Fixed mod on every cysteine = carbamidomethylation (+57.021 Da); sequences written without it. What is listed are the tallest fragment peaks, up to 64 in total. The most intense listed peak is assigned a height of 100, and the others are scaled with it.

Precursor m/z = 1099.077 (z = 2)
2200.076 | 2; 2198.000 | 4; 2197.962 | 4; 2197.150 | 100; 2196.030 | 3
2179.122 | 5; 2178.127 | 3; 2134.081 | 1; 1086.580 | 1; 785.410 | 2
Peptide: VVDQITEVIDQIQKNPDSR (uncertain)
Assignments: b7 = 785.410 | precursor = 2197.150

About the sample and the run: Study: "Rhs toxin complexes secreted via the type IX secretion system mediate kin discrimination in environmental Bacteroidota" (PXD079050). This sample is of Chryseobacterium nematophagum origin. Sample conditions: material: culture supernatant (secreted proteins); time: overnight culture; extract: TCA precipitation. The digesting enzyme was trypsin. The mass spectrometer was timsTOF HT.